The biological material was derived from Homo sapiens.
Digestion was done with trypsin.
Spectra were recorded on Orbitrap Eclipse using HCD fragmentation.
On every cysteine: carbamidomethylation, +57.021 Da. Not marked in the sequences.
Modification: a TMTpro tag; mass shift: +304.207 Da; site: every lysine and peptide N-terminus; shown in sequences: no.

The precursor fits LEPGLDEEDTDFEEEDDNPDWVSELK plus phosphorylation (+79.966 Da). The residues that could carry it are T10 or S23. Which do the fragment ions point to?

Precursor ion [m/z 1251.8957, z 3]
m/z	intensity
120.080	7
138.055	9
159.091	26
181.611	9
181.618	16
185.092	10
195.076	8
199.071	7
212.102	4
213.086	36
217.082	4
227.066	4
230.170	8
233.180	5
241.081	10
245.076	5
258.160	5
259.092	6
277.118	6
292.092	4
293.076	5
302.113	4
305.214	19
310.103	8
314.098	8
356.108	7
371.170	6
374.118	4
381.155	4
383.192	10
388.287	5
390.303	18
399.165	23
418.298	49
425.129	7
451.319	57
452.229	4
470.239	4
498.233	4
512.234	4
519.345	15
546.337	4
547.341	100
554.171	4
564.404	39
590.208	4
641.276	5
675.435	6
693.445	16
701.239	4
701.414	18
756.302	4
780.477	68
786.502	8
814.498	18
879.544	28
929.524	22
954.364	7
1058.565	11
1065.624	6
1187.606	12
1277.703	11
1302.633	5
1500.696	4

y4 at 780.477, y5 at 879.544 and y8 at 1277.703: consistent with T10, not with S23. The residue carrying it is T10: LEPGLDEEDT(+79.97)DFEEEDDNPDWVSELK.

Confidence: secure, 99%
Matched peaks:
120.080  Imm-F
159.091  Imm-W
185.092  internal-PD-CO
199.071  internal-SE-H2O
212.102  internal-NP
213.086  internal-PD
217.082  internal-SE
227.066  internal-DE-H2O
241.081  internal-EE-H2O
245.076  internal-DE
259.092  internal-EE
277.118  internal-FE
302.113  internal-DW
305.214  intact tag
356.108  internal-DEE-H2O
374.118  internal-DEE
383.192  internal-PGLD
390.303  a1
399.165  internal-PDW
418.298  b1
451.319  y1
498.233  internal-PDWV
512.234  internal-PGLDE
519.345  a2
547.341  b2
564.404  y2
641.276  internal-PGLDEE
675.435  y3-H2O
693.445  y3
701.414  b4
780.477  y4
786.502  a5
814.498  b5
879.544  y5
929.524  b6
1058.565  b7
1065.624  y6
1187.606  b8
1277.703  y8
1302.633  b9
1500.696  b11-H3PO4